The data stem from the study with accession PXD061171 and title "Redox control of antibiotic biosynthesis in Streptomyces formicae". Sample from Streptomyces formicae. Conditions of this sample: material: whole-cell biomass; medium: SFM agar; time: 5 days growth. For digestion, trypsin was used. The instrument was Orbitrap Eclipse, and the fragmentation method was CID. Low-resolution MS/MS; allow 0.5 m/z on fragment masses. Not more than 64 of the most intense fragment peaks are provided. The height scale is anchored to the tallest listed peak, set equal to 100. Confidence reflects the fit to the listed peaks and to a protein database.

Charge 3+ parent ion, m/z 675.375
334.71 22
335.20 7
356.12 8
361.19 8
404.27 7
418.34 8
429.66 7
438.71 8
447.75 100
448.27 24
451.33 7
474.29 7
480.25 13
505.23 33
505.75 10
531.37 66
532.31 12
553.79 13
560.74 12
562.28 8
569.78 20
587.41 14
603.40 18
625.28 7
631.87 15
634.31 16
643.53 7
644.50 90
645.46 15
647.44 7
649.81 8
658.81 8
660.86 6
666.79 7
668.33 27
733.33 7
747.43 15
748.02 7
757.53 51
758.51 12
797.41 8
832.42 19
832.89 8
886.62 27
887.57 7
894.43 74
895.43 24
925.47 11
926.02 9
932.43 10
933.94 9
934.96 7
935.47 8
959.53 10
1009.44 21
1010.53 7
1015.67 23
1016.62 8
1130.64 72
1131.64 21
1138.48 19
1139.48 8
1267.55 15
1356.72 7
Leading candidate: (tmtpro)-LLLIEEDPEHGLWR
Reliability: 0.99
Modified residues: a TMTpro tag on the N-terminus
Chemical formula: C87[13C]7H147N21[15N]2O26
Monoisotopic mass: 2023.1063 Da
Matched intensity: 76%
Bonds covered: 11 of 13
Protein match: Putative ATP-dependent helicase (KY5_0529, A0A291Q215)
Protein positions: 783-796
Taxon: Streptomyces formicae
Stretches of unproven order: H10-G11
Peak annotations:
334.71: y_5(2+)
361.19: y_2
418.34: b_1
438.71: y_7-18(2+)
447.75: y_7(2+)
474.29: y_3
505.23: y_8(2+)
531.37: b_2 or y_4
560.74: y_9-18(2+)
569.78: y_9(2+)
625.28: y_10-18(2+)
634.31: y_10(2+)
644.50: b_3
645.46: b_3 iso1
668.33: y_5
747.43: b_10(2+) or y_12(2+)
757.53: b_4
758.51: b_4 iso1
797.41: y_6
832.42: b_12(2+)
886.62: b_5
887.57: b_5 iso1
894.43: y_7
895.43: y_7 iso1
925.47: b_13(2+)
1009.44: y_8
1010.53: y_8 iso1
1015.67: b_6
1016.62: b_6 iso1
1130.64: b_7
1131.64: b_7 iso1
1138.48: y_9
1139.48: y_9 iso1
1267.55: y_10
1356.72: b_9